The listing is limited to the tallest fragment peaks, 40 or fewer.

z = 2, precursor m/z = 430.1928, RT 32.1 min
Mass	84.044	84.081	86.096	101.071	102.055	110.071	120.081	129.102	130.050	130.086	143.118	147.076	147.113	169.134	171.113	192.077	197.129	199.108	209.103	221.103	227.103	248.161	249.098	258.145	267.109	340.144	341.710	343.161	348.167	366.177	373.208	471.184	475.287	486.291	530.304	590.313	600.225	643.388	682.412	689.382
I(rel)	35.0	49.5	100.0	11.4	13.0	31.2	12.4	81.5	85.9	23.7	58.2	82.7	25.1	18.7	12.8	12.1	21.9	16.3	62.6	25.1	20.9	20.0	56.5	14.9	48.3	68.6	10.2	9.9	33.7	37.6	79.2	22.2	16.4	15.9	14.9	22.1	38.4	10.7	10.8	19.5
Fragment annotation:
ion	m/z
y1	147.076
b2	209.103
b3	340.144
b4	471.184
b5	600.225
y1-NH3	130.050
immonium E-H2O	84.044
immonium L/I	86.096
immonium Q	101.071
immonium E	102.055
immonium H	110.071
Sequences that fit:
1) AHMMEIQ [95%]
Chemical formula: C35H58N10O11S2 | Monoisotopic mass: 858.3728 Da | Matched intensity: 41% | Cleavage: one end was not made by the enzyme | Residues whose order the peaks leave open: A1-H2

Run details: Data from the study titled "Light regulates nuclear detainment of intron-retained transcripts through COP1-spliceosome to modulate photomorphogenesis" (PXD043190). The sample comes from Arabidopsis thaliana. The sample: genotype: DCS2 overexpression (YFP tag); treatment: immunoprecipitation bait DCS2 (YFP tag). The protease used was trypsin. Spectra were recorded on Orbitrap Fusion using HCD fragmentation.